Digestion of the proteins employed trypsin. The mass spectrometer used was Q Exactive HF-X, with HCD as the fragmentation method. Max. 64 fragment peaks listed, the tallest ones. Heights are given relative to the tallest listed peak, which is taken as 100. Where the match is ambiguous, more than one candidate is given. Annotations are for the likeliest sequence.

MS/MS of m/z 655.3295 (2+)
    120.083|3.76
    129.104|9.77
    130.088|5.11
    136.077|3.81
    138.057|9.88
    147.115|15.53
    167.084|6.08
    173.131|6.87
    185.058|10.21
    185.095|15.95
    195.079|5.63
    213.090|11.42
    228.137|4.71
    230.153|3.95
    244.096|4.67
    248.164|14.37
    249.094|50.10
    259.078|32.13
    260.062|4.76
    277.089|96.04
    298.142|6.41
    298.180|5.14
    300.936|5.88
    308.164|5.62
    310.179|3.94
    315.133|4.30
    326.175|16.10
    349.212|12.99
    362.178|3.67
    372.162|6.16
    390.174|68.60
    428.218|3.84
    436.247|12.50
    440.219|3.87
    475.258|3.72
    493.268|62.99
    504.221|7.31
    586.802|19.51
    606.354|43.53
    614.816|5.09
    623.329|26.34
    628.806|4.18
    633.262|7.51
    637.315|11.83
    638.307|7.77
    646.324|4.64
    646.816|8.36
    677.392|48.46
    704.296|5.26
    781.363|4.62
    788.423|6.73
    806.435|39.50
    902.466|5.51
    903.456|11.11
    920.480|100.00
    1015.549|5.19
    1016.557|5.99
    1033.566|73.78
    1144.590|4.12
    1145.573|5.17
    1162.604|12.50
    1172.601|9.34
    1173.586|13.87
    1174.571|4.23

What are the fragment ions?
y_1 +K = 147.115; y_2 +T = 248.164; y_3 +T = 349.212; y_4 +S = 436.247; y_5 +G = 493.268; y_6 +L = 606.354; y_7 +A = 677.392; y_8 +E = 806.435; y_9 +N = 920.480; y_10 +L = 1033.566; y_11 +E = 1162.604; b_2 +M[Oxidation]E = 277.089; b_3 +L = 390.174; b_4 +N = 504.221; b_5 +E = 633.262; b_6 +A = 704.296; y_1-H2O = 129.104; y_1-NH3 = 130.088; y_2-H2O = 230.153; y_5-H2O = 475.258; y_8-H2O = 788.423; y_9-H2O = 902.466; y_9-NH3 = 903.456; y_10-H2O = 1015.549; y_11-H2O = 1144.590; y_11-NH3 = 1145.573; b_2-CH4SO = 213.090; b_2-H2O = 259.078; b_3-CH4SO = 326.175; b_3-H2O = 372.162; b_4-CH4SO = 440.219; a_2 = 249.094; a_3 = 362.178; precursor-CH4SO²⁺ = 623.329; precursor-H2O²⁺ = 646.324; precursor-NH3²⁺ = 646.816; int(LN) = 228.137; int(NE) = 244.096; int(NEA) = 315.133; int(LNEA) = 428.218; y_10-H2O 13C = 1016.557

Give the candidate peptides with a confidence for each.
M[Oxidation]ELNEALGSTTK
Assignment confidence: 0.99

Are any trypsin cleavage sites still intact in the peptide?
No missed cleavages.

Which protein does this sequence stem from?
SPFH domain-containing protein (KIJ07_06450, A0ABS7V524, Leuconostoc gelidum), residues 106 to 117 (other genes whose proteins hold it: 1).